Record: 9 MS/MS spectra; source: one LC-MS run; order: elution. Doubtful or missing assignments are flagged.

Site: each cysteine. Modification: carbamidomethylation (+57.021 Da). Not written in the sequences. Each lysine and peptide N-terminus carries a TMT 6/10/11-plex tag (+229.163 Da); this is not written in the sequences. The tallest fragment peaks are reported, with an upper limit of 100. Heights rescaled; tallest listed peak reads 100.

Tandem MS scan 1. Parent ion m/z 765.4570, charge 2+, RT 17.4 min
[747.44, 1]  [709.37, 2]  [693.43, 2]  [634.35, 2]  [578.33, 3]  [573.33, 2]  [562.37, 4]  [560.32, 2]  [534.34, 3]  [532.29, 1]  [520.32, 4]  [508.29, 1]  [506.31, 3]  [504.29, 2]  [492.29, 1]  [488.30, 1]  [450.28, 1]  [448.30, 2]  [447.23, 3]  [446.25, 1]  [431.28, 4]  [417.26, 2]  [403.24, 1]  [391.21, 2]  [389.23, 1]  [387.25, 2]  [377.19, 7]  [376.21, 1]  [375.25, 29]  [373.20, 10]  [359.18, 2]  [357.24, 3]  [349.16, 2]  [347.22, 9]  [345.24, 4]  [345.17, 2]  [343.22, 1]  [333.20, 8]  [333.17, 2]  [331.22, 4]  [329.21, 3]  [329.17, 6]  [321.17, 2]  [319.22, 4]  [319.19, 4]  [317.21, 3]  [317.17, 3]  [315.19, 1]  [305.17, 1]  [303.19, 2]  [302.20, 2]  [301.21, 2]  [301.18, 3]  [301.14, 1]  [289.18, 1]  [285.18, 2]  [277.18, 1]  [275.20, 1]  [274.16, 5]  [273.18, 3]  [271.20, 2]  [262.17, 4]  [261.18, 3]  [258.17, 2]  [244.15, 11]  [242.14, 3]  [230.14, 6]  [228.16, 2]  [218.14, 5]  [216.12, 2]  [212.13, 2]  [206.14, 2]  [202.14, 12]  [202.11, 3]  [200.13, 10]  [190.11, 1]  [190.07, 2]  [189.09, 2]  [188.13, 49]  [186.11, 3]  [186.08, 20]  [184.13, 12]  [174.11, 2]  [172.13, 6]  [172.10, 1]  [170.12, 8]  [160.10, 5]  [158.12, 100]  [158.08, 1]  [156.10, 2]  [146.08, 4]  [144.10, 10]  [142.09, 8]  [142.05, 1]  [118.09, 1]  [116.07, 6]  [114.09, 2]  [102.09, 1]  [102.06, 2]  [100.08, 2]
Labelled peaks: no assignments
Sequence: unidentified

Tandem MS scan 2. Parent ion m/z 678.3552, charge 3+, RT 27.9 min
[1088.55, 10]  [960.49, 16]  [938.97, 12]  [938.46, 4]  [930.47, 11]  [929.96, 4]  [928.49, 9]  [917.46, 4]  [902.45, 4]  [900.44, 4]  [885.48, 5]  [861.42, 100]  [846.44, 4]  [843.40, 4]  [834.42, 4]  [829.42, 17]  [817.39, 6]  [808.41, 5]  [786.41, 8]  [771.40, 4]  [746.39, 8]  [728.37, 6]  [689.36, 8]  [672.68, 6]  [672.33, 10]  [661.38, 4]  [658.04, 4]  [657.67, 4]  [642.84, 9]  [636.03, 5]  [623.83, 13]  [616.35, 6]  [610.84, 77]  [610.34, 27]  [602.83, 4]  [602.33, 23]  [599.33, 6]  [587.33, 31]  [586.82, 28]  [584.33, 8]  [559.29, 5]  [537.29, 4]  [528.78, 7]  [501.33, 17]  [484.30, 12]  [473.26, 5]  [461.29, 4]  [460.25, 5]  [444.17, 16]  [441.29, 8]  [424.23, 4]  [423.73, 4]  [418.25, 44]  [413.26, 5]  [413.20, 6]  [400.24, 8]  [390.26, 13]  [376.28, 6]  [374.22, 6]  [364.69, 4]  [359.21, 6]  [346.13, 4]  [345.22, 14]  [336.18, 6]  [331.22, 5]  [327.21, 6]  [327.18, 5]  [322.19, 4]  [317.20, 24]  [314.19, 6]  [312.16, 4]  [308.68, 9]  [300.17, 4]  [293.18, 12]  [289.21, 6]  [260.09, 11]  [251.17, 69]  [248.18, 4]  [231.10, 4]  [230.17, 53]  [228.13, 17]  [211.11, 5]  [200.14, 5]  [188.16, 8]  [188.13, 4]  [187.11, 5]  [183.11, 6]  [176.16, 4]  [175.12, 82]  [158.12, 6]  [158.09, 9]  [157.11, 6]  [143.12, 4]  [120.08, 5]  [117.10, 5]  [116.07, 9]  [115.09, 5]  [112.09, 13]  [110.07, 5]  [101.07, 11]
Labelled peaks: y1 +R 175.12; y2 +R 331.22; y4 +AV 501.33; y4^2 251.17; y5 +D 616.35; y5^2 308.68; y7 +TE 846.44; y7^2 423.73; y8^2 +V 473.26; y9^2 +Q 537.29; y10^2 +V 586.82; y15^2 808.41; b1 +S 317.20; b2 +T 418.25; b4 +PS 602.33; b5 +S 689.36; b6 +G 746.39; b7 +D 861.42; b8 +V 960.49; b9 +Q 1088.55; y1-H2O 157.11; y1-NH3 158.09; y2-NH3 314.19; y3-NH3 413.26; y4-NH3 484.30; y5-NH3 599.33; y5-NH3^2 300.17; y7-NH3 829.42; y8-NH3 928.49; b2-H2O 400.24; b4-H2O 584.33; b6-H2O 728.37; b7-H2O 843.40; a1 289.21; a2 390.26; a5 661.38; parent-NH3^3 672.68; VQ-CO internal 200.14; VQ internal 228.13; TE internal 231.10; SGD internal 260.09; AVR internal 327.21; TED internal 346.13; PSSGD internal 444.17; immonium Q 101.07; immonium R-NH3 112.09; cleaved tag 230.17; y7^2 13C 424.23; y10^2 13C 587.33
Sequence: STPSSGDVQVTEDAVRR
Chance of being right: 99%
Alternative assignments: none in contention

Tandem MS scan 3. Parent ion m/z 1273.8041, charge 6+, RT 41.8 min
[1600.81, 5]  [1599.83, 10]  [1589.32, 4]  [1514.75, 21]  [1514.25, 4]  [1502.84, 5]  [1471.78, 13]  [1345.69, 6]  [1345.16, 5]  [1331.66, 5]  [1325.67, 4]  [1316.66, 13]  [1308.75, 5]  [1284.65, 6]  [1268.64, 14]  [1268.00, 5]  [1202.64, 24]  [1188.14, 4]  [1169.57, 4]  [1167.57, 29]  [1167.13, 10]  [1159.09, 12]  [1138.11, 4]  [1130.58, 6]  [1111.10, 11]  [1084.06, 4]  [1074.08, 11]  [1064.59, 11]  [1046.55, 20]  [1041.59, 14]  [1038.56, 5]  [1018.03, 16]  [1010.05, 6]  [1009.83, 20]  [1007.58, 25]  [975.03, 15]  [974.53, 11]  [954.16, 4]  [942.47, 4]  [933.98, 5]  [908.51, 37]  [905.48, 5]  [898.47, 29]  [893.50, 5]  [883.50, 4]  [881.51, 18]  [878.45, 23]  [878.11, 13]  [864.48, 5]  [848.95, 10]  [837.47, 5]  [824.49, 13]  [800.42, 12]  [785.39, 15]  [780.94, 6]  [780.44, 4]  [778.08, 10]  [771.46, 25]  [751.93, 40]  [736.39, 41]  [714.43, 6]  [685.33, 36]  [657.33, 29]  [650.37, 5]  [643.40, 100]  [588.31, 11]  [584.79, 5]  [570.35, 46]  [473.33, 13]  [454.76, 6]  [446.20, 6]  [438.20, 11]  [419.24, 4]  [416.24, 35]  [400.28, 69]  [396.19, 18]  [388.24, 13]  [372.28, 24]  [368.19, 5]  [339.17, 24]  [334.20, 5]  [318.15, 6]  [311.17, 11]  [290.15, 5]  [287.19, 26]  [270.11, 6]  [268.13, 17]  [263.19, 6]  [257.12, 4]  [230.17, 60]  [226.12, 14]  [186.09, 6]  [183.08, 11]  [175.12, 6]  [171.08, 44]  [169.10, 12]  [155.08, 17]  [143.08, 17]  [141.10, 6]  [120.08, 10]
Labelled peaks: no assignments
Sequence: no confident match

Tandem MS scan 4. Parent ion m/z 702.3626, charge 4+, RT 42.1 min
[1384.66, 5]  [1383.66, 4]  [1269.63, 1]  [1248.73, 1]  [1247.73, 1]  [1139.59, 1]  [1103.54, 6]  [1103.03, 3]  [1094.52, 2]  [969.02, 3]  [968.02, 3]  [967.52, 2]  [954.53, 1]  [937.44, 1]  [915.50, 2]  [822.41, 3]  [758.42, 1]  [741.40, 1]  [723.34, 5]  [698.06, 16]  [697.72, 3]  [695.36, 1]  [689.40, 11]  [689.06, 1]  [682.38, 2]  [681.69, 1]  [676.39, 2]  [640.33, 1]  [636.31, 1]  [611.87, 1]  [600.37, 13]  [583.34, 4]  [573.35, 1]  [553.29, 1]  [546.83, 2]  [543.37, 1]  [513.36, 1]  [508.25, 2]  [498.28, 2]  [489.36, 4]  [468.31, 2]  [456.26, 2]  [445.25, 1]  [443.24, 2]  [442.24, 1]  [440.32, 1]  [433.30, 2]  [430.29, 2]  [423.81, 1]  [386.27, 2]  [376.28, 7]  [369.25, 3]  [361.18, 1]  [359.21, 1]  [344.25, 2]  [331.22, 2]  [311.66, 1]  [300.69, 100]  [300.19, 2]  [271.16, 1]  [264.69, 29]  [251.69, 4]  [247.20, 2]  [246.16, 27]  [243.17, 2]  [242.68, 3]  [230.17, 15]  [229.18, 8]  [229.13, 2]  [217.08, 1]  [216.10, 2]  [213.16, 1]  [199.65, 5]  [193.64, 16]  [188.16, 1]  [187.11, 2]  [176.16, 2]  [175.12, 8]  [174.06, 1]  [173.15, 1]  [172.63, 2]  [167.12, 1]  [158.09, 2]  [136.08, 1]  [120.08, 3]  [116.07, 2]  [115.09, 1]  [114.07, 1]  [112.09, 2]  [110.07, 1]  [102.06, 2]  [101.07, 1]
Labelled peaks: no assignments
Sequence: not identified

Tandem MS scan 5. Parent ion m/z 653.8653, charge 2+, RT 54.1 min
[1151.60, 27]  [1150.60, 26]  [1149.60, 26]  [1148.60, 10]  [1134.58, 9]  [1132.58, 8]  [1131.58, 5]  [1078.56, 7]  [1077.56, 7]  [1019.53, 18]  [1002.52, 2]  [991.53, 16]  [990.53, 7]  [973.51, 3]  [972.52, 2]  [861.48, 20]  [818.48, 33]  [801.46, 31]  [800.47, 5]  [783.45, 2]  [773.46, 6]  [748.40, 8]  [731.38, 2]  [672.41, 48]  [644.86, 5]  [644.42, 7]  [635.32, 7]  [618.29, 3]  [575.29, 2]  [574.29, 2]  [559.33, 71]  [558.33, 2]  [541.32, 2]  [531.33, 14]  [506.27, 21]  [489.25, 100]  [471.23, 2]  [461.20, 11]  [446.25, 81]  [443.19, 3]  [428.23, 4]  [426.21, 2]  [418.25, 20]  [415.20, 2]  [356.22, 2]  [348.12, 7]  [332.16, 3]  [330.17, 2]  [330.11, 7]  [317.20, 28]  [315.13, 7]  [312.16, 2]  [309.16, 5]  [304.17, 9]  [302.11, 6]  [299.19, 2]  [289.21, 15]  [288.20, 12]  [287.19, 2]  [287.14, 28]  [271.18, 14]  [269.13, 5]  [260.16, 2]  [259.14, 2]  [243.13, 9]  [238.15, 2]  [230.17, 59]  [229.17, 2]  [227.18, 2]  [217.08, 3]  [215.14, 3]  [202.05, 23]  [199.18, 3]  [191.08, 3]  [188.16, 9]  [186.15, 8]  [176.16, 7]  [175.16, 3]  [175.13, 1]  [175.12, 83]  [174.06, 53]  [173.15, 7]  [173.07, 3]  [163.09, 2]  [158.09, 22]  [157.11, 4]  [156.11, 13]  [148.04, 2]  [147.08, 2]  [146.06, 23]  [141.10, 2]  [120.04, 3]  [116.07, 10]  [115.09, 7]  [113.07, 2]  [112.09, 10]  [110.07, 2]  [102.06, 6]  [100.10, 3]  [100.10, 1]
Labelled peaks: y1 +R 175.12; y2 +I 288.20; y5 +DMT 635.32; y6 +L 748.40; y7 +I 861.48; y8 +E 990.53; b1 +S 317.20; b2 +E 446.25; b3 +I 559.33; b4 +L 672.41; b7 +DMT 1019.53; y1-H2O 157.11; y1-NH3 158.09; y2-NH3 271.18; y5-NH3 618.29; y5-H2O^2 309.16; y6-NH3 731.38; y8-H2O 972.52; b2-H2O 428.23; b3-H2O 541.32; a1 289.21; a2 418.25; a3 531.33; a4 644.42; a7 991.53; parent-H2O^2 644.86; EIL internal 356.22; LDMT internal 461.20; immonium E 102.06; immonium R-NH3 112.09; cleaved tag 230.17
Sequence: SEILDMTIR
Chance of being right: 40%
Alternative assignments: SEIDLMTIR - 10%
These differ by one swap of neighbours.

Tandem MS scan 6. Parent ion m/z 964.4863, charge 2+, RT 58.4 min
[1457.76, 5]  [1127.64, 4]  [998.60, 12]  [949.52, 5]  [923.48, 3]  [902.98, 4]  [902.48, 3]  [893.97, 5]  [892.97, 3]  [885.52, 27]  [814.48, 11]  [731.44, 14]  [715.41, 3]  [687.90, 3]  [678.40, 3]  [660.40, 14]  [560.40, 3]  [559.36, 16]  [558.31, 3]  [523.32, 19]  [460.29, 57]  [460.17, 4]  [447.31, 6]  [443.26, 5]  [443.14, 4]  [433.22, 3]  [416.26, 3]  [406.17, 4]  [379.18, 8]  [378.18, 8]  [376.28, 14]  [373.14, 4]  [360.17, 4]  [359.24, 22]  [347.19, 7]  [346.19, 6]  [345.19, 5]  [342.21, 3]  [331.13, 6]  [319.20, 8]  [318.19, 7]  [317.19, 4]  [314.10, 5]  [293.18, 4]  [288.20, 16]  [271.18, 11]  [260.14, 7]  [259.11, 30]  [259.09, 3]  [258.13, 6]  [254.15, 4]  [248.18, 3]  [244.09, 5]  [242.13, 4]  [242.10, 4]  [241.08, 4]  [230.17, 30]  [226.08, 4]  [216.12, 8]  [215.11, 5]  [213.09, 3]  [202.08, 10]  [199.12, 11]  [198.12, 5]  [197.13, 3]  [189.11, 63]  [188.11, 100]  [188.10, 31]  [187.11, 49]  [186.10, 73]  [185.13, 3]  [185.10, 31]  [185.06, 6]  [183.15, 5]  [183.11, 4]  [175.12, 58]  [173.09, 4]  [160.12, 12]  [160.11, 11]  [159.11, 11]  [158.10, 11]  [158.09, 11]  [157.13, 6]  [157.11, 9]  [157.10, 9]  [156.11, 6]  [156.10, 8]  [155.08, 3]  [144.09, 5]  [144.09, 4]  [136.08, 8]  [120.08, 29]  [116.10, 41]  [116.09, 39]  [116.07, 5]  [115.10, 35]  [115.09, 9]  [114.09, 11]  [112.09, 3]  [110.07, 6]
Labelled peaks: no assignments
Sequence: unknown

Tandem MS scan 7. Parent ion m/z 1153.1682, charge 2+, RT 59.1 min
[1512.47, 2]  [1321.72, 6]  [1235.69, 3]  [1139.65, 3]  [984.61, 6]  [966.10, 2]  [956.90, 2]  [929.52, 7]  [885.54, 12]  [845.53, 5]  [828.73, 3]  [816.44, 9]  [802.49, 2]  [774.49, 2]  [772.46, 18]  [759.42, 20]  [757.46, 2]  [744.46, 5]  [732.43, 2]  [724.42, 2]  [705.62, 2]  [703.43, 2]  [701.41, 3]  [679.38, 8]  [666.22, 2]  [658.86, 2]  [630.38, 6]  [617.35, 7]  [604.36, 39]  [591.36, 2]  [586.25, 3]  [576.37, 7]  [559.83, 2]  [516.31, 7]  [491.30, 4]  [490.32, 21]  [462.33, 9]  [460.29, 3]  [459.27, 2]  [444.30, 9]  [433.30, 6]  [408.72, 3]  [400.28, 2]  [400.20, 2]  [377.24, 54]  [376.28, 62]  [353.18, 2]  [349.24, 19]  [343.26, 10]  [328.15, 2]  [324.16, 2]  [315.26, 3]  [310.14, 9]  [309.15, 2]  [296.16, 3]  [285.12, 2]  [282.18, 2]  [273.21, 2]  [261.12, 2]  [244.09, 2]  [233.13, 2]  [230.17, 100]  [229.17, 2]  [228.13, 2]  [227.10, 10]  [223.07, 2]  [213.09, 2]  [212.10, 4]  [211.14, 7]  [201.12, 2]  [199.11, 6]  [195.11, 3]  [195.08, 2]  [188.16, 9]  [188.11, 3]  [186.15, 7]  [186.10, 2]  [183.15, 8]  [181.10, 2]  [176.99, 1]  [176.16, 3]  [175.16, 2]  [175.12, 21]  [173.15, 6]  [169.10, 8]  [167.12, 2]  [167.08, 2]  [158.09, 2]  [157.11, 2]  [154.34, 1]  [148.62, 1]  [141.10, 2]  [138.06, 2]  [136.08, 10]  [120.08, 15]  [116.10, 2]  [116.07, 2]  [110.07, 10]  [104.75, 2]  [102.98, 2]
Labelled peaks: y1 +K 376.28; y2 +D 491.30; y5 +GIL 774.49; y6 +A 845.53; y10 1321.72; b1 +F 377.24; b2 +I 490.32; b3 +N 604.36; b4 +P 701.41; b5 +A 772.46; b6 +I 885.54; b7 +V 984.61; y5-NH3 757.46; a1 349.24; a2 462.33; a3 576.37; a5 744.46; PA-CO internal 141.10; PA internal 169.10; NP internal 212.10; IN internal 228.13; PY-CO internal 233.13; PY internal 261.12; PAI internal 282.18; immonium F 120.08; immonium Y 136.08; cleaved tag 230.17
Sequence: FINPAIVSPYEAGILDK
Chance of being right: 95%
Alternative assignments: none in contention

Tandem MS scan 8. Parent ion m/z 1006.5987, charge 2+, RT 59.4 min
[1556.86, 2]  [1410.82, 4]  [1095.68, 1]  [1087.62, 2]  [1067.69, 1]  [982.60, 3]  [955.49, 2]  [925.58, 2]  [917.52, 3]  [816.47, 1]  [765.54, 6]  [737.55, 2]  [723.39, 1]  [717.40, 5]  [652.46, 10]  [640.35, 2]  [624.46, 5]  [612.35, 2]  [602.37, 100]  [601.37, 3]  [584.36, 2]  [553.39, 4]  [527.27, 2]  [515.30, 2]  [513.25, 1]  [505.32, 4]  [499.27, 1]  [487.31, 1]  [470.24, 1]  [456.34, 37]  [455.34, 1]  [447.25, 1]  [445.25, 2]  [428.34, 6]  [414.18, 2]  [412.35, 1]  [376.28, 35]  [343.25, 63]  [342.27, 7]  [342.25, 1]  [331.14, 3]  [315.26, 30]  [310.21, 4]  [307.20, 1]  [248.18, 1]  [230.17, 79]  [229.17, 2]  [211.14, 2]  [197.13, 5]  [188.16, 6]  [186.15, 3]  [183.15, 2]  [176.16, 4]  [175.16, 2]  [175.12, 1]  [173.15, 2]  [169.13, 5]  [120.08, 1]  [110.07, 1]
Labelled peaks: y1 +K 376.28; y2 +E 505.32; y3 +P 602.37; y4 +D 717.40; y5 +V 816.47; y6 +T 917.52; y8 +GL 1087.62; y12 1556.86; b1 +I 343.25; b2 +L 456.34; b3 +P 553.39; b4 +V 652.46; b5 +L 765.54; b6 +C 925.58; b7 +G 982.60; b8 +L 1095.68; b11 +TVD 1410.82; y2-H2O 487.31; y3-H2O 584.36; a1 315.26; a2 428.34; a4 624.46; a5 737.55; a8 1067.69; PV-CO internal 169.13; LP-CO internal 183.15; PV internal 197.13; LP internal 211.14; LPV internal 310.21; LCG internal 331.14; PVLC internal 470.24; PVLCG internal 527.27; PVLCGL internal 640.35; cleaved tag 230.17
Sequence: ILPVLCGLTVDPEK
Chance of being right: 99%
Alternative assignments: none in contention

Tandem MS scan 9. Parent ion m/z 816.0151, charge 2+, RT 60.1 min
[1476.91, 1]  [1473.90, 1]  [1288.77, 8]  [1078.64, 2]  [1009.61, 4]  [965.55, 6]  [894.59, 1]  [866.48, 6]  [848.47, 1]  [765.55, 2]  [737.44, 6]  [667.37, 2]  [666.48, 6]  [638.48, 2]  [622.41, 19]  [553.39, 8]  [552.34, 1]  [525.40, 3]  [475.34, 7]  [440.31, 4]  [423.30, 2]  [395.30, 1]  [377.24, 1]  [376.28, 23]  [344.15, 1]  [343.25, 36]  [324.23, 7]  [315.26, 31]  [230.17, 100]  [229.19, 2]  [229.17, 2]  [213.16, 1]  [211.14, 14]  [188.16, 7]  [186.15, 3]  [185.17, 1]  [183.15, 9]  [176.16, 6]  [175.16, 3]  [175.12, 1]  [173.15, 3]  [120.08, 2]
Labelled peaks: y1 +K 376.28; y2 +V 475.34; y3 +F 622.41; y4 +D 737.44; y5 +E 866.48; y6 +V 965.55; y7 +I 1078.64; y9 +PL 1288.77; b1 +L 343.25; b2 +P 440.31; b3 +L 553.39; b4 +I 666.48; b5 +V 765.55; b6 +E 894.59; b7 +D 1009.61; y5-H2O 848.47; a1 315.26; a3 525.40; a4 638.48; PL-CO internal 183.15; IV-CO internal 185.17; PL internal 211.14; IV internal 213.16; PLI internal 324.23; VED internal 344.15; PLIV internal 423.30; PLIVE internal 552.34; PLIVED internal 667.37; immonium F 120.08; cleaved tag 230.17
Sequence: LPLIVEDFVK
Chance of being right: 99%
Alternative assignments: none in contention

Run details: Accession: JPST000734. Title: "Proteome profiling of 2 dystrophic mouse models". The sample is from Mus musculus. Experimental condition: strain: C57BL/6 background; material: tibialis anterior muscle; health: mixed: healthy and Duchenne muscular dystrophy models; time: 16 weeks of age; multiplexed genotypes: wild type, mdx, mdx52 (3 mice each); fraction: IEF fraction 47. The sample was digested using trypsin. How were the spectra acquired? On Q Exactive, using HCD.